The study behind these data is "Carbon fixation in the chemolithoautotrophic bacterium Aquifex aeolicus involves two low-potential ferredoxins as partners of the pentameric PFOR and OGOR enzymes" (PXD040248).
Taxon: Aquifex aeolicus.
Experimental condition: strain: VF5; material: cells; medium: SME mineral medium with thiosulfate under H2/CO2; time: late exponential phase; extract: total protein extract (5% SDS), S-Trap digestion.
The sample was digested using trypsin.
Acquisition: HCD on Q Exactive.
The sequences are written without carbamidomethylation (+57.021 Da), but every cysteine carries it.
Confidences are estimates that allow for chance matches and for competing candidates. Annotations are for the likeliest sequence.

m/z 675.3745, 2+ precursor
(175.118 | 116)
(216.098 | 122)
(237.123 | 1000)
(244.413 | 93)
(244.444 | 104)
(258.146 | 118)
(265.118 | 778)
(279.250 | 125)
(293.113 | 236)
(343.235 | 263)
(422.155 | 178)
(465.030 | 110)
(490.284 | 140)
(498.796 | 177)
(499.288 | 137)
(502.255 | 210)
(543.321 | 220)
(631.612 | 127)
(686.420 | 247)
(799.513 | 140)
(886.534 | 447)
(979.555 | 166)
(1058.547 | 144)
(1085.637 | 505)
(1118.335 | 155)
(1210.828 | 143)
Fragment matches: 343.235 [y3 +PVK]; 686.420 [y6 +TNK]; 799.513 [y7 +L]; 886.534 [y8 +S]; 1085.637 [y10 +AQ]; 543.321 [y10^2]; 265.118 [b2 +TY]; 498.796 [y9-H2O^2]; 499.288 [y9-NH3^2]; 237.123 [a2]; 216.098 [int(QS)]
Peptide call: TYAQSLTNKPVK
Posterior probability: 90%
Modified residues: none
Calculated monoisotopic mass: 1348.7351 Da
Share of listed intensity explained: 65%
Backbone bonds with an ion: 5 of 11
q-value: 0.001
Observed mass: 1348.734 Da
Specificity: one end was not made by the enzyme
Order not fixed by the main ion series: T1-Y2, A3-Q4, T7-K9, P10-K12